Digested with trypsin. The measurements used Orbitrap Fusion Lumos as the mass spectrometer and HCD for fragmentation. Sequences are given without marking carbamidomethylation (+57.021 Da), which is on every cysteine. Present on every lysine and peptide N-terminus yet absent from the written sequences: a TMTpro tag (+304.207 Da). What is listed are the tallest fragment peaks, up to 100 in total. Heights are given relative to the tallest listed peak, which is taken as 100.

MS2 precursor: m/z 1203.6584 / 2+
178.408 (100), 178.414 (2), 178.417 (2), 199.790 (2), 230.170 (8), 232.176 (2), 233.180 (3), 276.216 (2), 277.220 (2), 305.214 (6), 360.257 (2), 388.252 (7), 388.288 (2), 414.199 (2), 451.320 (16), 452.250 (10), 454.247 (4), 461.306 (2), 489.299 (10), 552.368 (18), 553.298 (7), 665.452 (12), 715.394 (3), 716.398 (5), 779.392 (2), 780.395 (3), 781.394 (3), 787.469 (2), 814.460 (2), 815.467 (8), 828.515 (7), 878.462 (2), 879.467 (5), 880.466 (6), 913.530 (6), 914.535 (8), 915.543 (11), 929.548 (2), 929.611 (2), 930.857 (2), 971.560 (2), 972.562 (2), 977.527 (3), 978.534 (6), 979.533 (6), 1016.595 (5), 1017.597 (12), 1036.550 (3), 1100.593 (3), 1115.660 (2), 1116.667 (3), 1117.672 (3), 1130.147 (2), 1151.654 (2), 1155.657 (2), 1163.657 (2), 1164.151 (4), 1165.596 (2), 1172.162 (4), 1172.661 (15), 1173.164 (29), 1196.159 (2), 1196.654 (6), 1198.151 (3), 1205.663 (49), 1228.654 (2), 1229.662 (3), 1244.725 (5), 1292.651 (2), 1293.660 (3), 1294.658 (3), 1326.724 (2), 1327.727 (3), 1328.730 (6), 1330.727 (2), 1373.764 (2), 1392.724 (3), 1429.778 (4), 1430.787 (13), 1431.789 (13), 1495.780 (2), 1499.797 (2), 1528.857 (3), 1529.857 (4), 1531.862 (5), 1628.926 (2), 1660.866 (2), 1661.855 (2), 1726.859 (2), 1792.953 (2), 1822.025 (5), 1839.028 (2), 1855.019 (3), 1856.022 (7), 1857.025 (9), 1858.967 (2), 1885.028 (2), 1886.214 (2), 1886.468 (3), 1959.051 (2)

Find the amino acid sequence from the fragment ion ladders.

The precursor is at m/z 1203.6584, its charge is 2+, and its neutral mass is 2405.302 Da.

y ions read from the C-terminal end; the starting point is water plus a proton (19.018):
y1 451.320: +432.302 = K(+304.21)
y2 552.368: +101.048 = T
y3 665.452: +113.084 = L/I
y4 828.515: +163.063 = Y
y5 915.543: +87.028 = S
y6 1016.595: +101.052 = T
y7 1115.660: +99.065 = V
y? 1429.778: +314.118 = possibly Q + W (order not shown)
y? 1528.857: +99.079 = V
From: last y ion; to: whole peptide (MH+); difference: 877.45 = an unresolved gap

For the b series, read from the N-terminus and start from a proton (1.007):
b1 452.250: +451.243 = M(+15.99) with the terminal +304.21
b2 553.298: +101.048 = T
b4 779.392: +226.094 = possibly E + P (order not shown)
b5 878.462: +99.070 = V
b6 977.527: +99.065 = V

Combined: M(+15.99)T{226.094}VV{314.118}VTSYLTK. These steps give only the mass of each gap. Mass does not tell L from I, so L stands for either.

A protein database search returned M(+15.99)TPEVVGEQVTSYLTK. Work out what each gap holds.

226.094: PE, 226.095 by calculation
314.118: GEQ, 314.123 by calculation
Total: 2405.301 Da calculated, 2405.302 Da from the precursor.

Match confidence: 0.99
Fragment matches: 552.368 is y2, 451.320 is y1, 665.452 is y3, 915.543 is y5, 489.299 is b2-CH4SO, 452.250 is b1, 553.298 is b2, 828.515 is y4, 305.214 is intact tag, 913.530 is b6-CH4SO, 1016.595 is y6, 1529.857 is y11+i, 1429.778 is y10, 715.394 is y10^2, 1327.727 is b10-CH4SO+i, 977.527 is b6, 1528.857 is y11, 814.460 is y12^2, 779.392 is b4, 878.462 is b5, 1326.724 is b10-CH4SO, 1115.660 is y7